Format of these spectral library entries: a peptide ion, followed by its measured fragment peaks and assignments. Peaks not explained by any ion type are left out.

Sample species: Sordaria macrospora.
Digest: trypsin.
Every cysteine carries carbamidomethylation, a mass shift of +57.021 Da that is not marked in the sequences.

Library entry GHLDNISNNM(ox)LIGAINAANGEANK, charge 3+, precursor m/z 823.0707
195.087|13 "b2"
228.134|5 "internal NI"
242.150|4 "internal IGA"
261.155|7 "y2"
262.085|4 "internal NM(ox)"
308.172|6 "b3"
332.193|11 "y3"
463.158|6 "internal SNNM(ox)"
518.255|14 "y5"
537.240|7 "b5"
622.328|5 "a6"
632.297|21 "y6"
650.327|21 "b6"
703.336|30 "y7"
737.351|5 "b7"
774.372|28 "y8"
851.404|4 "b8"
871.385|10 "y9-NH3"
888.413|61 "y9"
965.447|26 "b9"
1001.496|27 "y10"
1072.534|17 "y11"
1112.474|49 "b10"
1129.559|100 "y12"
1208.542|5 "b11-NH3"
1225.565|32 "b11"
1242.641|27 "y13"
Confidence: 99%

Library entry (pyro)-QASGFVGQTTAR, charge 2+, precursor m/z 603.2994
120.081|25 "imm(F)"
175.118|4 "y1"
177.103|3 "internal GF-CO"
183.076|2 "b2"
205.097|1 "internal GF"
246.155|3 "y2"
252.099|6 "b3-H2O"
270.108|4 "b3"
292.128|3 "internal SGF"
299.134|3 "a4"
309.119|16 "b4-H2O"
327.129|33 "b4"
347.201|4 "y3"
446.204|31 "a5"
448.252|10 "y4"
474.198|19 "b5"
573.268|1 "b6"
576.310|7 "y5"
615.320|3 "y6-H2O"
616.303|4 "y6-NH3"
633.332|100 "y6"
715.372|1 "y7-NH3"
732.398|52 "y7"
879.462|5 "y8"
Confidence: 99%